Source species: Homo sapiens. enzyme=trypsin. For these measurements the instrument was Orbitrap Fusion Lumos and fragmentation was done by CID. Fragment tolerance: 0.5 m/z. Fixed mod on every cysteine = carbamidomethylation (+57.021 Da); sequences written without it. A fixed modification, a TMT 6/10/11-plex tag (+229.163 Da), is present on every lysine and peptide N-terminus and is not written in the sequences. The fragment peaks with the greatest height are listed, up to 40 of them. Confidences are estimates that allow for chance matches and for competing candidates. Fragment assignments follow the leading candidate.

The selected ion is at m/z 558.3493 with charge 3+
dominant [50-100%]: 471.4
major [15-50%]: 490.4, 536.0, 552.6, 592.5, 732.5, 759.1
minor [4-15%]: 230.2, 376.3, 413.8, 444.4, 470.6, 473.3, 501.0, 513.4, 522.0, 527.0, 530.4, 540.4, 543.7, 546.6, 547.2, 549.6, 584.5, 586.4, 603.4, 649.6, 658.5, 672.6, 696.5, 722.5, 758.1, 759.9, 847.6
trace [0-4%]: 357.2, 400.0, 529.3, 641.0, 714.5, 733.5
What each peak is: 376.3 [y_1] | 413.8 [b_5++] | 471.4 [b_6++] | 473.3 [y_2-NH3] | 490.4 [y_2] | 536.0 [b_7++] | 552.6 [precursor-H2O+++] | 586.4 [y_3-NH3] | 592.5 [b_8++] | 603.4 [y_3] | 649.6 [b_9++] | 696.5 [b_4-NH3] | 714.5 [y_4-H2O] | 732.5 [y_4] | 733.5 [y_4 isotope] | 847.6 [y_5]
Possible peptides:
  RTLLIDELNK (confidence 0.99)
PTMs: only the fixed ones | Formula: C69[13C]8H135N17[15N]2O21 | Intensity explained: 63% | Protein match: Anillin (ANLN, Q9NQW6) | Residues: 770-779 | Taxon: Homo sapiens